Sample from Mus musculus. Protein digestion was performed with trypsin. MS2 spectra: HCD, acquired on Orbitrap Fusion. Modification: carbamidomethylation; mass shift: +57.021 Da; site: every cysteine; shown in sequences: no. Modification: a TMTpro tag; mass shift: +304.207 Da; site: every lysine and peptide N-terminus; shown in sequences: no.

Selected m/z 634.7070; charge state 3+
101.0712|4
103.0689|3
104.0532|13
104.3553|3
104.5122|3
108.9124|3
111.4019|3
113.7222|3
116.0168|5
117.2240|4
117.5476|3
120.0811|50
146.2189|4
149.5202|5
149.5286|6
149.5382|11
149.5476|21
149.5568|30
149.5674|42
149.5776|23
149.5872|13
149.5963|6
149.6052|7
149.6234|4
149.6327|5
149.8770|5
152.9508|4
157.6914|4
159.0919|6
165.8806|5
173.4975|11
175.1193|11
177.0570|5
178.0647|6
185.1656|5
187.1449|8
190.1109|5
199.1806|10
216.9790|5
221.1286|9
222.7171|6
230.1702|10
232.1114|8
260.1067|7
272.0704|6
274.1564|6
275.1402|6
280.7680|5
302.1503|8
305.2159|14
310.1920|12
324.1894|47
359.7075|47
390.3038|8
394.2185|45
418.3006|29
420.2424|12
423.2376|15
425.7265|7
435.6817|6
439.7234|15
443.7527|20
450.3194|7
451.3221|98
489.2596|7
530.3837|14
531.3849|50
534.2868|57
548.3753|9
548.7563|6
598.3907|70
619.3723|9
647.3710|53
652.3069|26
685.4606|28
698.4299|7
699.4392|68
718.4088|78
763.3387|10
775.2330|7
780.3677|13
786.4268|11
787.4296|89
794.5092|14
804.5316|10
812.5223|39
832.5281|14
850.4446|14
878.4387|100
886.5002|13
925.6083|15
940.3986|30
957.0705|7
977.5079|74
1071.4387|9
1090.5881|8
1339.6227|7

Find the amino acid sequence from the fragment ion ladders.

The uncharged mass of the precursor at m/z 634.7070 (3+) is 1901.099 Da.

Here is the y series, read from the C-terminus and starting from water plus a proton (19.018):
y1 451.3221: +432.3043 = K(+304.21)
y2 598.3907: +147.0686 = F
y3 699.4392: +101.0485 = T
y4 812.5223: +113.0831 = L/I
y5 925.6083: +113.0860 = L/I
What remains between the final y ion and the whole peptide (MH+)? 976.50 = a stretch that the mass alone does not identify

b series (read from the N-terminus; start 1.007, a proton):
b1 420.2424: +419.2351 = D with the terminal +304.21
b2 534.2868: +114.0444 = N
b3 647.3710: +113.0842 = L/I
b4 718.4088: +71.0378 = A
b5 878.4387: +160.0299 = C(+57.02)
b6 977.5079: +99.0692 = V
b7 1090.5881: +113.0802 = L/I

The peptide matched here is DNIACVILTFK; its mass is calculated as 1901.094 Da. The mass differences alone cannot distinguish L from I.

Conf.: almost certain
Fragment assignments: imm F at 120.0811, internal CV-CO at 232.1114, internal CV at 260.1067, tag ion at 305.2159, b1 at 420.2424, y1 at 451.3221, b2 at 534.2868, y2 at 598.3907, a3 at 619.3723, b3 at 647.3710, y3 at 699.4392, b4 at 718.4088, y4-H2O at 794.5092, y4 at 812.5223, a5 at 850.4446, b5 at 878.4387, y5 at 925.6083, b6 at 977.5079, b7 at 1090.5881
Probable second peptide in the scan: IIPGFMCQGGDFTR, charge 3, m/z 634.99; its peaks: y1 at 175.1193, y3 at 423.2376, b2 at 531.3849, y6 at 652.3069, b4 at 685.4606, y7 at 780.3677, b5 at 832.5281, y8 at 940.3986, y9 at 1071.4387